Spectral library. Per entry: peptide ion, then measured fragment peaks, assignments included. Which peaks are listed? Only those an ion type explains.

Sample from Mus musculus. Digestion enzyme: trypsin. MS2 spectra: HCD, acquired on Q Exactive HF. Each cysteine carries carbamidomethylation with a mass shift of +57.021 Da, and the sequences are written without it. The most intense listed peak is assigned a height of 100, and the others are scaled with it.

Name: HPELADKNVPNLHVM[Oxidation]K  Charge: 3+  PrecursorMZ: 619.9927
m/z 854.457 intensité 100 y7
m/z 790.459 intensité 61 y7-CH4SO
m/z 235.119 intensité 45 b2
m/z 791.416 intensité 35 b7
m/z 561.316 intensité 32 int PNLHV
m/z 129.102 intensité 31 y1-H2O
m/z 294.146 intensité 30 y2
m/z 427.732 intensité 26 y7²⁺
m/z 444.221 intensité 24 b8-H2O²⁺
m/z 502.760 intensité 24 b9²⁺
m/z 663.311 intensité 24 b6
m/z 453.226 intensité 20 b8²⁺
m/z 530.273 intensité 19 y4
m/z 494.250 intensité 17 b9-NH3²⁺
m/z 574.306 intensité 16 y15³⁺
m/z 860.951 intensité 15 y15²⁺
m/z 828.956 intensité 15 y15-CH4SO²⁺
m/z 325.186 intensité 14 int PNL
m/z 774.401 intensité 14 b14-NH3²⁺
m/z 462.245 intensité 13 int PNLH
m/z 614.316 intensité 12 p-NH3³⁺
m/z 395.731 intensité 12 y7-CH4SO²⁺
m/z 147.113 intensité 12 y1
m/z 346.150 intensité 12 b3-H2O
m/z 773.401 intensité 10 b7-H2O
m/z 542.290 intensité 10 b10-H2O²⁺
m/z 548.277 intensité 9 b5
m/z 613.982 intensité 9 p-H2O³⁺
m/z 856.440 intensité 9 b15²⁺
m/z 645.295 intensité 9 b6-H2O
m/z 212.102 intensité 9 int PN
ID confidence: high, 99%